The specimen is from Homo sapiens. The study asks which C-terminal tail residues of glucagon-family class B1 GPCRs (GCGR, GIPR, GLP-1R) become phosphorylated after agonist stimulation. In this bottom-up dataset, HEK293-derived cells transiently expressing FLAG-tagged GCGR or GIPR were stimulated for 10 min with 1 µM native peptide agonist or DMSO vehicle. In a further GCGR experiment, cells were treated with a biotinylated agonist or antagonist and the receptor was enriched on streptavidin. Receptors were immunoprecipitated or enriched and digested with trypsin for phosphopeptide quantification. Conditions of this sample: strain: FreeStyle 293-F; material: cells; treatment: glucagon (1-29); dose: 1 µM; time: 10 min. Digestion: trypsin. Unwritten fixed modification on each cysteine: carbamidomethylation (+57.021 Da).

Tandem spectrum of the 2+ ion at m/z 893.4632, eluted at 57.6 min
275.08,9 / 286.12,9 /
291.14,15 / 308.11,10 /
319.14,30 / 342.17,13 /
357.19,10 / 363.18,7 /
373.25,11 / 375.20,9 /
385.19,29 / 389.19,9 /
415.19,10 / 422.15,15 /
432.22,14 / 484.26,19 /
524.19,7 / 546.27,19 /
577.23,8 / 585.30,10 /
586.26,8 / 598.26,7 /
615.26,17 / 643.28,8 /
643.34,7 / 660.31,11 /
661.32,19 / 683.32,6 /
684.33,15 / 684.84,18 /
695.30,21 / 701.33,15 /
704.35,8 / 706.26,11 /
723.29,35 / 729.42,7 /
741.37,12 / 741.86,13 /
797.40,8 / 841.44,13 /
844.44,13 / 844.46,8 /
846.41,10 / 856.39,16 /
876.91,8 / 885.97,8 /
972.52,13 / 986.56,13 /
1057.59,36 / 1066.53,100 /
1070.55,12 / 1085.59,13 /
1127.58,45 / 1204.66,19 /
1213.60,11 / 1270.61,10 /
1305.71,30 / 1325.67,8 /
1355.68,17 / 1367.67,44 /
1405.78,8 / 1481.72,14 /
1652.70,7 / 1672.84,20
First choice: EAICNLLQDQDLVVR - 0.80; else something else - 0.20
Precursor neutral mass: 1784.912 Da
Peak assignments:
373.25 → y(3)
729.42 → y(6)
844.46 → y(7)
972.52 → y(8)
1085.59 → y(9)
701.33 → b(6)
683.32 → b(6)-H2O
797.40 → b(7)-NH3